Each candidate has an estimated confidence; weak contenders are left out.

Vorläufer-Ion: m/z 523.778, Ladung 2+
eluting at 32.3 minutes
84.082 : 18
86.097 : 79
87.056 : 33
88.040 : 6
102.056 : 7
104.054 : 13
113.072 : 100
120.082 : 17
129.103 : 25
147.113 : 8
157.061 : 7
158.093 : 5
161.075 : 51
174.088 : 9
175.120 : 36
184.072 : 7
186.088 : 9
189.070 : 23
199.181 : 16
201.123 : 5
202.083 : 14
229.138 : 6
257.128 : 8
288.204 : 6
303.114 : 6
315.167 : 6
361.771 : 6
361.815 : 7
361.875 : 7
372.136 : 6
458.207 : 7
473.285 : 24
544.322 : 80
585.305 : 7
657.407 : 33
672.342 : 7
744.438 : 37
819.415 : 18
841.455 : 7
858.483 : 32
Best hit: GMNSLANAIR
Posterior probability: 99%
Modified residues: none
Intensity explained: 65%
Bond coverage: 7 of 9
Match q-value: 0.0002
Neutral mass: 1045.541 Da
Fragment ions: L/I immonium 86.097 | N immonium 87.056 | M immonium 104.054 | y(1)-NH3 158.093 | a(2) 161.075 | internal-NS-CO 174.088 | y(1) 175.120 | internal-NS-H2O 184.072 | internal-AN 186.088 | b(2) 189.070 | internal-SL 201.123 | internal-NS 202.083 | y(2) 288.204 | b(3) 303.114 | internal-NSL 315.167 | b(4)-H2O 372.136 | y(4) 473.285 | y(5) 544.322 | y(6) 657.407 | y(7) 744.438 | y(8)-NH3 841.455 | y(8) 858.483

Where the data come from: The sample under study is from Dictyostelium discoideum. Enzymatic digestion was performed using trypsin. Instrument and fragmentation method: Q Exactive, HCD.